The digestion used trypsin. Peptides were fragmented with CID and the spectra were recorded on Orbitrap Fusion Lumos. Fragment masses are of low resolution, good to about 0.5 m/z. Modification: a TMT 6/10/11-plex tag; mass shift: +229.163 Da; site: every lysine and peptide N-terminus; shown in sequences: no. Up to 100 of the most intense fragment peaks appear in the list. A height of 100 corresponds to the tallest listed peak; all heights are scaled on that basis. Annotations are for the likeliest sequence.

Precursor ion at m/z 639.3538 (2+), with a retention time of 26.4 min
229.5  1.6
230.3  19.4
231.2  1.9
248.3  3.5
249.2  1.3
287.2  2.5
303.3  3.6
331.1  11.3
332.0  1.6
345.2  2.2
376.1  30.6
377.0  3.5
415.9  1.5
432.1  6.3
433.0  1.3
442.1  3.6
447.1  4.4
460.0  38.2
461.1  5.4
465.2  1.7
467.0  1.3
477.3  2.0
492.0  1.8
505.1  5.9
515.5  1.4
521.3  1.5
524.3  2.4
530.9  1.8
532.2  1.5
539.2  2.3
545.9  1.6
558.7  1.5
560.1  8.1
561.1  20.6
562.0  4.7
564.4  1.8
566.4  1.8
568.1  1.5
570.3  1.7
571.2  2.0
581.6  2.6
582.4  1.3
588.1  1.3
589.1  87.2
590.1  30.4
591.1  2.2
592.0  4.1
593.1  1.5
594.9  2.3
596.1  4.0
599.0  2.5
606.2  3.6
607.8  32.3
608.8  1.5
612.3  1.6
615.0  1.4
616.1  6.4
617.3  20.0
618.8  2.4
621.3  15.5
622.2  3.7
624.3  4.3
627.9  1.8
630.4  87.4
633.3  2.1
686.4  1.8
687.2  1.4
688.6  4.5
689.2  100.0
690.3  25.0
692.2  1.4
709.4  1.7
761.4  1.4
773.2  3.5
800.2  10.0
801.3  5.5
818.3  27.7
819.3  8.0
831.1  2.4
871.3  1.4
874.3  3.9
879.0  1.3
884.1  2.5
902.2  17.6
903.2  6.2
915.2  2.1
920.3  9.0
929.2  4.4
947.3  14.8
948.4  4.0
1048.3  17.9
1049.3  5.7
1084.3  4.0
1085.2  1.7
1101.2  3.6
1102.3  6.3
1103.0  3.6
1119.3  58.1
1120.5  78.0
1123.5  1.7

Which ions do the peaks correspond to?
376.1	y1
505.1	y2
689.2	y4
818.3	y5
947.3	y6
331.1	b1
460.0	b2
589.1	b3
773.2	b5
902.2	b6
800.2	y5-H2O
442.1	b2-H2O
571.2	b3-H2O
432.1	a2
561.1	a3
874.3	a6
630.4	p-H2O++
377.0	y1 M+1
461.1	b2 M+1
590.1	b3 M+1
690.3	y4 M+1
819.3	y5 M+1
903.2	b6 M+1
948.4	y6 M+1

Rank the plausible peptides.
TEEPSEK - almost certain

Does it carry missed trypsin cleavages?
No missed sites.

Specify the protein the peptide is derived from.
Unconventional myosin-Va (MYO5A, Q9Y4I1), residues 1140 to 1146.